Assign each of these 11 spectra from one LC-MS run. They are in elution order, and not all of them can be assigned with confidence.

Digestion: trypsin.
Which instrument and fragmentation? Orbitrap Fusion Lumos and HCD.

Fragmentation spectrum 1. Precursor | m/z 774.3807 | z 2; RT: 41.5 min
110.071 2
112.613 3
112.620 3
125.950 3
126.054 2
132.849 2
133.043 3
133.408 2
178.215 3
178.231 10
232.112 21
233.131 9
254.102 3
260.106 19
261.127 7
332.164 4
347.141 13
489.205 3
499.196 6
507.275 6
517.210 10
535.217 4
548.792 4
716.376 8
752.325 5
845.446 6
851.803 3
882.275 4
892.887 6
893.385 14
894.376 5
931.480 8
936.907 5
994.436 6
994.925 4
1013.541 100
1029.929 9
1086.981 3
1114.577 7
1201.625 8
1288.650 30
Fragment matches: 133.043 = a1, 232.112 = a2, 260.106 = b2, 347.141 = b3, 507.275 = y10^2, 517.210 = b5-H2O, 535.217 = b5, 548.792 = y11-H2O^2, 845.446 = y8, 1013.541 = y10, 1114.577 = y11, 1201.625 = y12, 1288.650 = y13
Putative IDs:
* C[Carbamidomethyl]VSSTPAGTIEAQAR, high
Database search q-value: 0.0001

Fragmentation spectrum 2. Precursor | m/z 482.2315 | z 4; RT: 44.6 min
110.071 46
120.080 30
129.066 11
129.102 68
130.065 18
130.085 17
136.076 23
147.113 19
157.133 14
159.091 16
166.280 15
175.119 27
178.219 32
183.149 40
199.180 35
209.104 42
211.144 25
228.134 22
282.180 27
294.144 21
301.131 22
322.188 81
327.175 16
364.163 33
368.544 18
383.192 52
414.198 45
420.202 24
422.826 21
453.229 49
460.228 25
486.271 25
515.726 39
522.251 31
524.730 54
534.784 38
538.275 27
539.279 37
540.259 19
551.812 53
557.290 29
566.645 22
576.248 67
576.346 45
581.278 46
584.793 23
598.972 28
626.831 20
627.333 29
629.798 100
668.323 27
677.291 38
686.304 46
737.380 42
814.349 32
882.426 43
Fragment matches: 110.071 = immonium H, 129.102 = y1-H2O, 130.085 = y1-NH3, 136.076 = immonium Y, 147.113 = y1, 183.149 = internal-PL-CO, 209.104 = b2, 211.144 = internal-PL, 282.180 = internal-PLA, 301.131 = internal-YH, 322.188 = b3, 364.163 = y3, 383.192 = b7^2, 420.202 = y11^3, 453.229 = b4, 515.726 = y9-H2O^2, 522.251 = b5-H2O, 524.730 = y9^2, 540.259 = b5, 576.248 = y5, 581.278 = y10^2, 629.798 = y11^2, 668.323 = b6, 677.291 = y6, 814.349 = y7
Putative IDs:
* AHLMSQPLAYHTPDC[Carbamidomethyl]GK, very high
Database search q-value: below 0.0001

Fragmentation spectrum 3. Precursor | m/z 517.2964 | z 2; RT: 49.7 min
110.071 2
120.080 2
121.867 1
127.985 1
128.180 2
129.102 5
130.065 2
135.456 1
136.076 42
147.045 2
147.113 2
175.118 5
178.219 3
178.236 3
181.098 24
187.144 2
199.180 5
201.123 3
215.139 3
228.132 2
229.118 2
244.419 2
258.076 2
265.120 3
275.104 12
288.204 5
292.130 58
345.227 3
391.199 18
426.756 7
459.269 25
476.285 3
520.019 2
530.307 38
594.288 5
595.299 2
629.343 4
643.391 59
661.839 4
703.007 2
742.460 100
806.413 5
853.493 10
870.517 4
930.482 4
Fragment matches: 136.076 = immonium Y, 175.118 = y1, 275.104 = b2-NH3, 288.204 = y2, 292.130 = b2, 345.227 = y3, 391.199 = b3, 459.269 = y5, 530.307 = y6, 643.391 = y7, 742.460 = y8, 853.493 = y9-NH3, 870.517 = y9
Putative IDs:
* YQVLAGGGLR, very high
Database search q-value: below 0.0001

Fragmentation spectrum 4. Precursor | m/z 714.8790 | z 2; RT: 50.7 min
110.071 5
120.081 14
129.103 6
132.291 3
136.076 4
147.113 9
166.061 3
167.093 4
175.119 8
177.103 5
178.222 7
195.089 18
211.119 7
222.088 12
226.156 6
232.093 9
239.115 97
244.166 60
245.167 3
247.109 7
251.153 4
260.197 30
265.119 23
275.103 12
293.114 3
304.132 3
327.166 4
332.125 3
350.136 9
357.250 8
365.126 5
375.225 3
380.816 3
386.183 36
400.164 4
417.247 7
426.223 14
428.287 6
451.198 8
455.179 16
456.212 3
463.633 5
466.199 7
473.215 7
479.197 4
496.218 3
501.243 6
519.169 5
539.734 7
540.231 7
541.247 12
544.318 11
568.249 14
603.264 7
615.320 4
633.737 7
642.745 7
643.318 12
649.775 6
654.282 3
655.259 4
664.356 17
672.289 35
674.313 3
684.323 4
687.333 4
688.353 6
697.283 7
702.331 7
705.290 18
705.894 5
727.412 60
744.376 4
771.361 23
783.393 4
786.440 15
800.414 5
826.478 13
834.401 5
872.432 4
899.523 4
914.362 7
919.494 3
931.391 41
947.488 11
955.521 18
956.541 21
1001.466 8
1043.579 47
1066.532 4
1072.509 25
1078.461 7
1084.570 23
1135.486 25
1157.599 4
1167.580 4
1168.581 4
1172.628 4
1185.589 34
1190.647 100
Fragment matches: 110.071 = immonium H, 120.081 = immonium F, 129.103 = y1-H2O, 147.113 = y1, 211.119 = a2, 226.156 = y2-H2O, 239.115 = b2, 244.166 = y2, 357.250 = y3, 386.183 = b3, 428.287 = y4, 473.215 = b4, 501.243 = b9^2, 643.318 = b6, 664.356 = y12^2, 744.376 = b7, 786.440 = y7, 872.432 = b8, 899.523 = y8, 956.541 = y9, 1001.466 = b9, 1043.579 = y10, 1072.509 = b10, 1157.599 = a11, 1167.580 = b11-H2O, 1168.581 = b11-NH3, 1172.628 = y11-H2O, 1185.589 = b11, 1190.647 = y11
Putative IDs:
* THFSGITQEALPK, very high
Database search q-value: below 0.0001

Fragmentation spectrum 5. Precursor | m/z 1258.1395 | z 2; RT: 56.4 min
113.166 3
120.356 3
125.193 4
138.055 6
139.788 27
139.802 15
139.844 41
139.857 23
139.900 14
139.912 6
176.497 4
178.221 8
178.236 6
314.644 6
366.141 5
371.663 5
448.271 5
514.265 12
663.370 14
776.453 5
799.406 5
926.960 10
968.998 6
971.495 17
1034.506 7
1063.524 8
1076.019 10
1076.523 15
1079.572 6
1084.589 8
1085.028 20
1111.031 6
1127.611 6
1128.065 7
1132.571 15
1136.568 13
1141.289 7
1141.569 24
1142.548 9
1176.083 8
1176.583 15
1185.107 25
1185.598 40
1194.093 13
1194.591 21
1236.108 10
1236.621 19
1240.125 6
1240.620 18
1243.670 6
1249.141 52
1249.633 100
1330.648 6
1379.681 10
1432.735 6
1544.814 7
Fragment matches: 448.271 = y4, 514.265 = b4, 663.370 = y6, 776.453 = y7, 926.960 = b18^2, 971.495 = b9, 1034.506 = b20^2, 1076.019 = b21-H2O^2, 1076.523 = b21-NH3^2, 1079.572 = y10, 1085.028 = b21^2, 1132.571 = b22-H2O^2, 1136.568 = y11, 1141.569 = b22^2, 1176.083 = b23-H2O^2, 1176.583 = b23-NH3^2, 1185.598 = b11, 1249.141 = precursor-H2O^2, 1249.633 = precursor-NH3^2, 1330.648 = y13, 1379.681 = b13, 1544.814 = y15
Putative IDs:
* VREEGTGLELTGHGSSEITNTLSK, high
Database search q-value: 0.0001

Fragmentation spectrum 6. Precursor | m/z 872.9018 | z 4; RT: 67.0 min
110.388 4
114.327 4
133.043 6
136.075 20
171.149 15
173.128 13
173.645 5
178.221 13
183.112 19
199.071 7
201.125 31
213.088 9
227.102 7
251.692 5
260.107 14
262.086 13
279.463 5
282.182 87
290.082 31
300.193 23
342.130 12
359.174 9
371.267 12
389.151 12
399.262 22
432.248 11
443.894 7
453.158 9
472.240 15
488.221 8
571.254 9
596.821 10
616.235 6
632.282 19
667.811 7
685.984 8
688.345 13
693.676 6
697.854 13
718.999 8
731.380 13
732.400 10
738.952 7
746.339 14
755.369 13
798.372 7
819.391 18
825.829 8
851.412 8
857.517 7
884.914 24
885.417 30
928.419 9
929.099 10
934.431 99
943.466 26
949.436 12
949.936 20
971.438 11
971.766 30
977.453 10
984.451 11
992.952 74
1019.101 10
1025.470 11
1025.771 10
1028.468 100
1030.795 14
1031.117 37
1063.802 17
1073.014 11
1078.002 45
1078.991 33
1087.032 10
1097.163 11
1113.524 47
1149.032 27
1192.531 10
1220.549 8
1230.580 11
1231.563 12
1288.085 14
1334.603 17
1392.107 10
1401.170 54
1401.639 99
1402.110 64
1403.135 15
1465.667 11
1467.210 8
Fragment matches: 133.043 = immonium C(cam), 136.075 = immonium Y, 173.128 = a2, 183.112 = b2-H2O, 201.125 = b2, 227.102 = internal-EP, 260.107 = internal-VC[Carbamidomethyl], 262.086 = internal-C[Carbamidomethyl]E-CO, 282.182 = b3-H2O, 290.082 = internal-C[Carbamidomethyl]E, 300.193 = b3, 342.130 = internal-PED, 359.174 = internal-VVC[Carbamidomethyl], 371.267 = a4, 389.151 = internal-VC[Carbamidomethyl]E, 399.262 = b4, 488.221 = internal-VVC[Carbamidomethyl]E, 596.821 = y10^2, 685.984 = y18^3, 688.345 = b6, 697.854 = y12^2, 718.999 = y19^3, 755.369 = y13^2, 819.391 = y14^2, 884.914 = y15^2, 885.417 = y15^2 iso1, 934.431 = y25^3, 949.436 = y16^2, 949.936 = y16^2 iso1, 977.453 = y26^3, 984.451 = y17-NH3^2, 992.952 = y17^2, 1028.468 = y18^2, 1030.795 = y27^3, 1063.802 = y28^3, 1078.002 = y19^2, 1113.524 = y20^2, 1149.032 = y21^2, 1192.531 = b10, 1230.580 = y22^2, 1288.085 = y23^2, 1334.603 = b12, 1392.107 = y25-H2O^2, 1465.667 = y26^2
Putative IDs:
* VTVVC[Carbamidomethyl]EPEDYAAVASEMQDSDSKDTSLETRR, very high
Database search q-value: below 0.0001

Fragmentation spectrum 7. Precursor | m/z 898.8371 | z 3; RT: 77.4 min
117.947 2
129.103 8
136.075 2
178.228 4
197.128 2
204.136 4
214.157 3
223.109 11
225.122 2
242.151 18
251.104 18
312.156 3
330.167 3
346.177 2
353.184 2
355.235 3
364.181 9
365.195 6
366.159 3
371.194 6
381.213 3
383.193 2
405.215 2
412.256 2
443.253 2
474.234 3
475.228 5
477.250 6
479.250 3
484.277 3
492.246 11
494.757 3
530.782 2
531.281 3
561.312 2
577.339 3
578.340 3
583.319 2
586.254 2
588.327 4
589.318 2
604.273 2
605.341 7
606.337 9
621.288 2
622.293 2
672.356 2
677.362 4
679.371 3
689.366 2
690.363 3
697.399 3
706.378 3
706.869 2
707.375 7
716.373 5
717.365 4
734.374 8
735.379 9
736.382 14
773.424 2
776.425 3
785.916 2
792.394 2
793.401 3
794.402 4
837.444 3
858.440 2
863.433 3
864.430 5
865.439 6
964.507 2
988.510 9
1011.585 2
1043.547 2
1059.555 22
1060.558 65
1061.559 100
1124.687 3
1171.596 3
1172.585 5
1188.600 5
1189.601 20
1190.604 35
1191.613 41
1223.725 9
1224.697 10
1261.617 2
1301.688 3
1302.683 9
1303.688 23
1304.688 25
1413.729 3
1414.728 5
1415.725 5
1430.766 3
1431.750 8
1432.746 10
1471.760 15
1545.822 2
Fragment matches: 129.103 = y1-H2O, 197.128 = b4-NH3^2, 494.757 = y9^2, 736.382 = y13^2, 776.425 = y7, 785.916 = y14^2, 988.510 = y9, 1011.585 = b10, 1223.725 = b12, 1261.617 = y11, 1471.760 = y13
Putative IDs:
* LAKPATLSQTIVPIC[Carbamidomethyl]LPDSGLSERK, high
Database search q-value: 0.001

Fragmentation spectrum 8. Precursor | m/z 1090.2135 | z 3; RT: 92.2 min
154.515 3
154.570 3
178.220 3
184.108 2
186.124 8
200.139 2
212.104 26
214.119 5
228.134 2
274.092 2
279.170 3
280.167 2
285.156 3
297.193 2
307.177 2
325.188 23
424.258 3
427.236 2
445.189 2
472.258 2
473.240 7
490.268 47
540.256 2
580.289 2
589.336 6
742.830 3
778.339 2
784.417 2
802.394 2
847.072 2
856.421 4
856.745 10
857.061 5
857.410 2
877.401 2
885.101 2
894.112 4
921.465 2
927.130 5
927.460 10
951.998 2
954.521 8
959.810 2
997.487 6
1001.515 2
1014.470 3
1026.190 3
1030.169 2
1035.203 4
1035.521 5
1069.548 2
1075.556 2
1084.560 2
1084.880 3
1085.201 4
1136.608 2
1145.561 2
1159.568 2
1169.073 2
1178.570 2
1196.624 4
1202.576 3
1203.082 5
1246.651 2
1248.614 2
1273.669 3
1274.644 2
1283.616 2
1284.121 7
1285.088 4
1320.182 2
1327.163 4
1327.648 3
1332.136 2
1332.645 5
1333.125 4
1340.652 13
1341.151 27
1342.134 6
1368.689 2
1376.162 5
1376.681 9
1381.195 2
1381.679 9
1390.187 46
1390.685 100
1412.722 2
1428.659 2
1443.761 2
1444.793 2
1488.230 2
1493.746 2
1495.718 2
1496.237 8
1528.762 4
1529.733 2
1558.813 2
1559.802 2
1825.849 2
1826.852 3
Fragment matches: 186.124 = a2, 214.119 = b2, 279.170 = y2, 285.156 = b3, 325.188 = internal-PNL, 424.258 = internal-IVPN, 445.189 = b4, 472.258 = y4-H2O, 473.240 = y4-NH3, 490.268 = y4, 589.336 = y5, 742.830 = b13^2, 778.339 = b6, 877.401 = b7, 1014.470 = b8, 1136.608 = y9, 1196.624 = y21^2, 1202.576 = b21^2, 1203.082 = b21^2 iso1, 1273.669 = y10, 1284.121 = b22^2, 1332.136 = b23-NH3^2, 1332.645 = b23-NH3^2 iso1, 1340.652 = b23^2, 1341.151 = b23^2 iso1, 1381.195 = b24-H2O^2, 1381.679 = b24-NH3^2, 1390.187 = b24^2, 1390.685 = b24^2 iso1, 1412.722 = y24^2, 1443.761 = y12, 1495.718 = b26^2, 1558.813 = y13, 1825.849 = b16, 1826.852 = b16 iso1
Putative IDs:
* NVAC[Carbamidomethyl]WFVHNNGQGLIDGIHRDYIVPNLF, very high
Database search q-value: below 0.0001

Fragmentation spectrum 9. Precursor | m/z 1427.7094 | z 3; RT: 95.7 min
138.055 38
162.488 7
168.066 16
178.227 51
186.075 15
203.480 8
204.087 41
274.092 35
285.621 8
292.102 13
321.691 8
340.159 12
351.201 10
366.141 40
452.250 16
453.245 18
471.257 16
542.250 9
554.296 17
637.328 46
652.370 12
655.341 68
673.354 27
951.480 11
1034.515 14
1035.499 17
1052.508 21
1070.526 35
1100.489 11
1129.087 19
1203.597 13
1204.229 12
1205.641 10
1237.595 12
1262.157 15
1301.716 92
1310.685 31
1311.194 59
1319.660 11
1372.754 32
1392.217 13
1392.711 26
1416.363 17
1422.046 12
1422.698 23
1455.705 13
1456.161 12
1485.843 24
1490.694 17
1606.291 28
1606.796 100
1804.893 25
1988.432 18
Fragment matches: 340.159 = b4-H2O, 351.201 = y3, 452.250 = y4, 453.245 = b5-H2O, 471.257 = b5, 554.296 = y10^2, 652.370 = y6, 655.341 = b7-H2O, 673.354 = b7, 1052.508 = b10-H2O, 1070.526 = b10, 1262.157 = y23^2, 1301.716 = y12, 1310.685 = y24^2, 1311.194 = y24^2 iso1, 1372.754 = y13, 1392.217 = y25^2, 1392.711 = y25^2 iso1, 1422.046 = precursor-NH3^3, 1485.843 = y14, 1490.694 = b27^2, 1606.291 = y29^2, 1606.796 = y29^2 iso1, 1804.893 = y32^2
Putative IDs:
* AQGTLTTPNWPESDYPPGISC[Carbamidomethyl]SWHIIAPPDQVISLTFGK, high
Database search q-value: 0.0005

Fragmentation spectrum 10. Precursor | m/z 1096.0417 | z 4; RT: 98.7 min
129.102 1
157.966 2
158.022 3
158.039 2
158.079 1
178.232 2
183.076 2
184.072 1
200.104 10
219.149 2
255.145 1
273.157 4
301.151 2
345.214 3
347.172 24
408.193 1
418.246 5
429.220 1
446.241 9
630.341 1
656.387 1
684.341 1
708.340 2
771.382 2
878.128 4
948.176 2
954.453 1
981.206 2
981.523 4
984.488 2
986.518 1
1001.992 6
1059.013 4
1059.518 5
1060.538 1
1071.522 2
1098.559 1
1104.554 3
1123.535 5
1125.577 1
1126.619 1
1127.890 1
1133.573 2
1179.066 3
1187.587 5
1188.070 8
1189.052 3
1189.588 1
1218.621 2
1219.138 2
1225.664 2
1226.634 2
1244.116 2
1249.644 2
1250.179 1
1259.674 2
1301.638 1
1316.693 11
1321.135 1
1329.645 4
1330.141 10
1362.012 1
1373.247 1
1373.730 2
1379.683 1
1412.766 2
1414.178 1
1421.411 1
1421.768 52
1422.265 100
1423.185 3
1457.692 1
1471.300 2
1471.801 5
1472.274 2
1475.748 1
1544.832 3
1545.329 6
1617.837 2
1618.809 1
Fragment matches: 129.102 = y1-H2O, 184.072 = b3-H2O, 273.157 = a4, 301.151 = b4, 708.340 = b7, 954.453 = y7, 984.488 = b9, 1001.992 = y17^2, 1059.013 = y18^2, 1059.518 = y18^2 iso1, 1071.522 = b10, 1123.535 = y19^2, 1179.066 = y20-NH3^2, 1187.587 = y20^2, 1244.116 = y21^2, 1321.135 = y23-NH3^2, 1329.645 = y23^2, 1330.141 = y23^2 iso1, 1414.178 = y25-NH3^2, 1457.692 = y12
Putative IDs:
* GSGVPYFYLSPLQQSVGNLQENPYATLTMSLAETNFC[Carbamidomethyl]RK, high
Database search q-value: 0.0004
Probably mixed in: AQFVPLPVSVSVEFAVAATDC[Carbamidomethyl]IAKEVVDPTK, charge 3, m/z 1096.58; its peaks: 200.104 = b2, 345.214 = y3, 347.172 = b3, 446.241 = b4, 1259.674 = y11, 1475.748 = y13

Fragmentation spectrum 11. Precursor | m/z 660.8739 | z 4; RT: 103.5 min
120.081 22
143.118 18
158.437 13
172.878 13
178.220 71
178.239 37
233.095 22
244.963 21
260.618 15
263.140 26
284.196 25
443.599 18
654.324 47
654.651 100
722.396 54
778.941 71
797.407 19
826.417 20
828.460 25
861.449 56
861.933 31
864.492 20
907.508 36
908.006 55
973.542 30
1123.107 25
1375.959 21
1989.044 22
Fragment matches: 143.118 = a2, 284.196 = b3, 722.396 = y13^2, 778.941 = y14^2, 828.460 = y15^2, 907.508 = y17^2, 908.006 = y17^2 iso1
Putative IDs:
* GLLIGEIMSAVLSQEGIDSLTRLPK, low